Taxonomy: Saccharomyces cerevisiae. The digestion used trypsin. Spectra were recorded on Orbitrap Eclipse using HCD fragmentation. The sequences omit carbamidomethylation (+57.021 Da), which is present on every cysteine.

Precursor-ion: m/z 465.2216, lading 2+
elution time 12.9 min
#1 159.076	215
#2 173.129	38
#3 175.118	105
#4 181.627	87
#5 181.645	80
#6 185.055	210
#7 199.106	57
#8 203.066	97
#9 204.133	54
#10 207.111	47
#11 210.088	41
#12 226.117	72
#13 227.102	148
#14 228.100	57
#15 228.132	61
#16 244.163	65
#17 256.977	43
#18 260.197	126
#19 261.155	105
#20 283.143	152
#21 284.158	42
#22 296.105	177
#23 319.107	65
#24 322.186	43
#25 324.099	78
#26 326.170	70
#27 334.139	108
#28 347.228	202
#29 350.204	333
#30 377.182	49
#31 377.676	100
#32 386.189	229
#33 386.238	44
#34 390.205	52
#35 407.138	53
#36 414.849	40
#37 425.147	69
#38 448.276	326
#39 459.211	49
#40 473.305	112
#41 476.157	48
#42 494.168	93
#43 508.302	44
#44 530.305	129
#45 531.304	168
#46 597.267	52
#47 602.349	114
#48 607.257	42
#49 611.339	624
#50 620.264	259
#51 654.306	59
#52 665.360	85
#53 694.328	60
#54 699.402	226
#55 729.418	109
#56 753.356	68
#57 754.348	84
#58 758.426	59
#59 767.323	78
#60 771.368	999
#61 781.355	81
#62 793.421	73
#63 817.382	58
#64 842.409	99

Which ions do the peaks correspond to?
{"260.197": "y2 +LK", "347.228": "y3 +S", "448.276": "y4 +T", "611.339": "y5 +Y", "771.368": "y6 +C", "386.189": "y6^2", "842.409": "y7 +A", "159.076": "b2 +SA", "319.107": "b3 +C", "753.356": "y6-H2O", "754.348": "y6-NH3", "377.182": "y6-H2O^2", "377.676": "y6-NH3^2", "296.105": "int. CY-CO", "324.099": "int. CY", "407.138": "int. CYT-H2O", "425.147": "int. CYT"}

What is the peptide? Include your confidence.
#1 SACYTSLK - 99%